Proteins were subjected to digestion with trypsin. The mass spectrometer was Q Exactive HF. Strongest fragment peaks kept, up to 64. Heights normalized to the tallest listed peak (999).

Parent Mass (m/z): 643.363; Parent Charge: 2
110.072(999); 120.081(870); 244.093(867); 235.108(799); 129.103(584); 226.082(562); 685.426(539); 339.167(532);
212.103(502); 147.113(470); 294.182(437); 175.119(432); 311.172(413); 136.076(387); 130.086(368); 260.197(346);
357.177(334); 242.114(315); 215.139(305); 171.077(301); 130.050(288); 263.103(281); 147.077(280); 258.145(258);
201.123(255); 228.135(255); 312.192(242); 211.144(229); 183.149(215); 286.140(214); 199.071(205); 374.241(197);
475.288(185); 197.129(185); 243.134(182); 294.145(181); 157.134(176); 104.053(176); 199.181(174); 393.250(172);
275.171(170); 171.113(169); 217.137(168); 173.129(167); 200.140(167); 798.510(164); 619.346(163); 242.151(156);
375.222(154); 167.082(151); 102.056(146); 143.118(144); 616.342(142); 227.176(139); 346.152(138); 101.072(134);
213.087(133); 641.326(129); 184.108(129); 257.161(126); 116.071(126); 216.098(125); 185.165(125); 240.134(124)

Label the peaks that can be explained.
y_1 +K	147.113
y_2 +Q	275.171
y_3 +V	374.241
y_4 +T	475.288
y_6 +PL	685.426
y_7 +L	798.510
b_2 +EN	244.093
b_3 +I	357.177
y_1-H2O	129.103
y_1-NH3	130.086
y_2-H2O	257.161
y_2-NH3	258.145
b_2-H2O	226.082
b_3-H2O	339.167
a_1	102.056
a_2	216.098
internal-PLT-H2O	294.182
internal-PLT	312.192
imm Q	101.072
imm M	104.053

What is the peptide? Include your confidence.
ENIMLPLTVQK
ID confidence: high

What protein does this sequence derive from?
Putative hemin import ATP-binding protein HrtA (G0X02_13650, A0A6G4IXT9), residues 104 to 114; number of other genes with the same peptide: 6.

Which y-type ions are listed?
y1, y2, y3, y4, y6 and y7.